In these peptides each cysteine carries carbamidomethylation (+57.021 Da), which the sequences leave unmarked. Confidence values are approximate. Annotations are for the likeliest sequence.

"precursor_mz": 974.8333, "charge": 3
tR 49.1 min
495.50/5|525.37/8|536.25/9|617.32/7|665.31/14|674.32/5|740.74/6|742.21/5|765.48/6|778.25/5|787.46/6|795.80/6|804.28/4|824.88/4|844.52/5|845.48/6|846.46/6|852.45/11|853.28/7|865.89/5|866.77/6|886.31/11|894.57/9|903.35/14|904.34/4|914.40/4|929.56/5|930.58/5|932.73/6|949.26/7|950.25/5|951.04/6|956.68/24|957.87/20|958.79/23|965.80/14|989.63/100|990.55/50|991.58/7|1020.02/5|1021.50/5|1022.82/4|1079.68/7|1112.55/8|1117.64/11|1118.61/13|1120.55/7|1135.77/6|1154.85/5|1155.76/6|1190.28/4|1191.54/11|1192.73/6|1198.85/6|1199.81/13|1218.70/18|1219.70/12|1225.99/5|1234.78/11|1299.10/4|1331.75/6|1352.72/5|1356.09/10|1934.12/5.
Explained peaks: 536.25 = y4, 665.31 = y5, 989.63 = y8, 495.50 = y8++, 1117.64 = y9, 1218.70 = y10, 1331.75 = y11, 865.89 = y15++, 894.57 = y16++, 951.04 = y17++, 1155.76 = y21++, 1234.78 = y23++, 525.37 = b5, 1021.50 = b10, 1191.54 = b12, 852.45 = b17++, 903.35 = b18++, 1079.68 = b21++, 1190.28 = y22-H2O++, 990.55 = y8 isotope, 1192.73 = b12 isotope, 1219.70 = y10 isotope
Likeliest peptide: IVLQASSNAHLGPSSQLTQPQVEEMTR at M+1, possible, 60%; or IVLQASSN[Deamidated]AHLGPSSQLTQPQVEEMTR, unlikely, 10%; or IVLQASSNAHLGPSSQLTQ[Deamidated]PQVEEMTR, unlikely, 10%; or IVLQASSNAHLGPSSQLTQPQ[Deamidated]VEEMTR, unlikely, 5%
Neutral mass: 2921.478 Da (M+1 peak)

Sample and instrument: Sampled organism(s): Cutibacterium granulosum DSM 20700. Protein digestion was performed with trypsin. Setup: Orbitrap Fusion Lumos, CID. Expect fragment mass errors of up to 0.5 m/z.